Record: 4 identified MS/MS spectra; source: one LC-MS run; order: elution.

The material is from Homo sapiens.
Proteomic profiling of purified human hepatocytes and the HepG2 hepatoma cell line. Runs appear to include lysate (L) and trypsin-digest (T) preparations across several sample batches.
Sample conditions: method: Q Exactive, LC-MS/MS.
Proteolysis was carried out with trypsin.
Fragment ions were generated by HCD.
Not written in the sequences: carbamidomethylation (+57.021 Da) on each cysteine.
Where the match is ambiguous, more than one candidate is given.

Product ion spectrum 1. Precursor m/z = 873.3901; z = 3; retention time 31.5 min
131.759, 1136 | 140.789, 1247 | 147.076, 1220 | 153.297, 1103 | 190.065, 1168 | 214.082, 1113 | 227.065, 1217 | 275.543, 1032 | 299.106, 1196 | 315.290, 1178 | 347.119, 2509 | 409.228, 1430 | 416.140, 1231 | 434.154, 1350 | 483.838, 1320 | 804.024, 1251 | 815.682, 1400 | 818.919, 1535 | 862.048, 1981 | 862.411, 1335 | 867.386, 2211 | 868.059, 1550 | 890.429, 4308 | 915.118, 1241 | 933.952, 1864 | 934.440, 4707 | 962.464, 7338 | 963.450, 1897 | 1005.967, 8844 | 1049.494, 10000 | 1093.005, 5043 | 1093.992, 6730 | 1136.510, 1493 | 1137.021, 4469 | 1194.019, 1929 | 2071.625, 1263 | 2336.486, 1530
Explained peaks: a2+ at 147.08; b3-H2O+ at 214.08; b4+ at 347.12; y7++ at 409.23; b5-H2O+ at 416.14; b5+ at 434.15; prec-H2O+++ at 867.39; y19++ at 890.43; y20++ at 933.95; y21++ at 962.46; y22++ at 1005.97; y23++ at 1049.49; y24++ at 1093.01; y25++ at 1136.51; y26++ at 1194.02
Call: SSGN(deam)SSSSGSGSGSTSAGSSSPGARRETK
How sure: very likely, 90%

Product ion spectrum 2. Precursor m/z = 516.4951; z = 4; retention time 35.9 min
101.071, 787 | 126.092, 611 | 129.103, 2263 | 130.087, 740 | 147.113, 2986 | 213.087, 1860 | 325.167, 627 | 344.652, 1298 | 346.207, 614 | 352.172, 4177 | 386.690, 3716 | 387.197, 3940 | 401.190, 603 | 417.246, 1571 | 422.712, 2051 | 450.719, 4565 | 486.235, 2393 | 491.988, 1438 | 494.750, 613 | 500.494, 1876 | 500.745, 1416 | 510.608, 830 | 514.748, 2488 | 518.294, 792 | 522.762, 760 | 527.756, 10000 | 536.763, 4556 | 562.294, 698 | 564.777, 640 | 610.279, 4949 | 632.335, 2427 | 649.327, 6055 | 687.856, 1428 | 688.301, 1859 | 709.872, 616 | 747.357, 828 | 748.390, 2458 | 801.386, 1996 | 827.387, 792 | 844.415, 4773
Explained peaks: imm Q at 101.07; y1-H2O+ at 129.10; y1-NH3+ at 130.09; y1+ at 147.11; internal-PD at 213.09; y3+ at 346.21; b6++ at 386.69; y4+ at 417.25; y8++ at 422.71; b7++ at 450.72; b8++ at 486.24; prec-CH4SO++++ at 500.49; prec-CH4SO++++ 13C at 500.75; y5+ at 518.29; b9-H2O++ at 527.76; b9++ at 536.76; b10++ at 610.28; y6+ at 632.34; y7+ at 747.36; y8-NH3+ at 827.39; y8+ at 844.42
Call: RERNTDQATM(ox)PDNTAAQK
How sure: near certain, 99%

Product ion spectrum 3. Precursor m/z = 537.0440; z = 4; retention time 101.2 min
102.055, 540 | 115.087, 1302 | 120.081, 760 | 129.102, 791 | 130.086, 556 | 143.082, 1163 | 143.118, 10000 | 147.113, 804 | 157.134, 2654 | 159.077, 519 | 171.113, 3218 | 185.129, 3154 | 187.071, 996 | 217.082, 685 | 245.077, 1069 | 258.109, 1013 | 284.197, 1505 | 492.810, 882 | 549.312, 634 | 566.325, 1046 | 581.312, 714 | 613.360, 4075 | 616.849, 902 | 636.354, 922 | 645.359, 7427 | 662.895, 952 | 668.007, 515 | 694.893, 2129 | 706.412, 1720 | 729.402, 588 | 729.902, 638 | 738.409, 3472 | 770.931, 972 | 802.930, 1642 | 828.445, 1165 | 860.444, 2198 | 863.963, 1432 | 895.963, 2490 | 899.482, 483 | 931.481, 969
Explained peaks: imm E at 102.06; internal-AA-CO at 115.09; y1-H2O+ at 129.10; y1-NH3+ at 130.09; internal-AA at 143.08; a2+ at 143.12; y1+ at 147.11; internal-LA-CO at 157.13; internal-GT at 159.08; b2+ at 171.11; internal-LA at 185.13; internal-AD at 187.07; internal-ES at 217.08; internal-DE at 245.08; internal-AAD at 258.11; b3+ at 284.20; y8++ at 492.81; y9++ at 566.33; y11-CH4SO++ at 613.36; y10++ at 616.85; y11-H2O++ at 636.35; y11++ at 645.36; y12-CH4SO++ at 662.90; y12++ at 694.89; y13-CH4SO++ at 706.41; y13-H2O++ at 729.40; y13-NH3++ at 729.90; y13++ at 738.41; y14-CH4SO++ at 770.93; y14++ at 802.93; y15-CH4SO++ at 828.45; y15++ at 860.44; y16-CH4SO++ at 863.96; y16++ at 895.96; y17-CH4SO++ at 899.48; y17++ at 931.48
Call: GILAADESVGTM(ox)GNRLQRIK
How sure: near certain, 99%

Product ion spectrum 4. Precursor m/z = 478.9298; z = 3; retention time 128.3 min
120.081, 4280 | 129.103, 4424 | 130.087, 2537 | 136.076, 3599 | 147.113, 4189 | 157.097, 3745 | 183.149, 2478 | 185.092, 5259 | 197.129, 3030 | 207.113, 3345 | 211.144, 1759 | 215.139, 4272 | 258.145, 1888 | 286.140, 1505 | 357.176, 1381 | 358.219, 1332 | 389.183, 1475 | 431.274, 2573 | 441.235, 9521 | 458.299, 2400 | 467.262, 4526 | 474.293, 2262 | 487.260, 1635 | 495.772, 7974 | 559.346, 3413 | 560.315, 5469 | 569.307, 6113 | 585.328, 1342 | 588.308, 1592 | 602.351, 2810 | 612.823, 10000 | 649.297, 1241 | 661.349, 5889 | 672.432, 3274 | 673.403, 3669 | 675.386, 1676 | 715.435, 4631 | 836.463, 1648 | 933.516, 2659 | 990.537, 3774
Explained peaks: imm F at 120.08; y1-H2O+ at 129.10; y1-NH3+ at 130.09; imm Y at 136.08; y1+ at 147.11; internal-PS-CO at 157.10; a2+ at 183.15; internal-PS at 185.09; b2+ at 211.14; internal-PSFG at 389.18; y3+ at 431.27; y11+++ at 441.24; y7++ at 467.26; y8-NH3++ at 487.26; y8++ at 495.77; y4+ at 560.32; y9++ at 569.31; y10++ at 612.82; internal-PSFGPY at 649.30; y11++ at 661.35; y5+ at 673.40; y6+ at 836.46; y7+ at 933.52; y8+ at 990.54
Call: LPSFGPYLEQRK
How sure: near certain, 99%